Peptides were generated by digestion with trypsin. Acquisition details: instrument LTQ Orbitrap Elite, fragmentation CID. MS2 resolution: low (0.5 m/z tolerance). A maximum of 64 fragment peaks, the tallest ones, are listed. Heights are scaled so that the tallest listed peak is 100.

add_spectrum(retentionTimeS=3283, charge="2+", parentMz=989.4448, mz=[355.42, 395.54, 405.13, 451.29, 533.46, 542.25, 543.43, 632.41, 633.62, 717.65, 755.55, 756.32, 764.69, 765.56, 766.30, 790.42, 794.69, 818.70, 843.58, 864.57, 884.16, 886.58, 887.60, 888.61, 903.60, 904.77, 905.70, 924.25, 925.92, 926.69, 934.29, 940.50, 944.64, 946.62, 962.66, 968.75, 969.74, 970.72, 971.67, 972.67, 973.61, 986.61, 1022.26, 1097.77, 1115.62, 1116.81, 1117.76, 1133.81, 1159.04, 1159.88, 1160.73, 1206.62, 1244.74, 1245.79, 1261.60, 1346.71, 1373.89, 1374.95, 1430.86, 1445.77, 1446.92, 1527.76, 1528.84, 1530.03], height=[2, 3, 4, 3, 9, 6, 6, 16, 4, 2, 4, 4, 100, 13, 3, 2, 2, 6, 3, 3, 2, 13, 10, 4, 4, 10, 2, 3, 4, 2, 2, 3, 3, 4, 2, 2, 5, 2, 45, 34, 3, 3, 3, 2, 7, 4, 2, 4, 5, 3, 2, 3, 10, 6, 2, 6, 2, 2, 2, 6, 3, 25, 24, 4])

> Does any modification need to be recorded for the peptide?
No.

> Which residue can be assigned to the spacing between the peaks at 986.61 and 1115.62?
Gap 129.01: glutamate (E), residue mass 129.04.

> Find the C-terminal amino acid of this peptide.
Arginine, written R.

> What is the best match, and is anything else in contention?
1. YSAEPGEEEPAWVQTER (secure, 99%)

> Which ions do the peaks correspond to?
y13++ 764.69; y13 1527.76; y13 isotope 1528.84; y5 632.41; y10 1244.74; y4 533.46; y9 1115.62; b13 1445.77; b12 1346.71; y6 818.70; y10 isotope 1245.79; y9 isotope 1116.81; b13 isotope 1446.92; y8 986.61; y15++ 864.57; b4 451.29; y12 1430.86; y8-H2O 968.75; y11 isotope 1374.95; y11 1373.89; y9-H2O 1097.77

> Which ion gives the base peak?
The signal at m/z 764.69 is annotated y13++: the last 13 residues (PGEEEPAWVQTER), charge 2+.

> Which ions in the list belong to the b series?
b4, b12 and b13.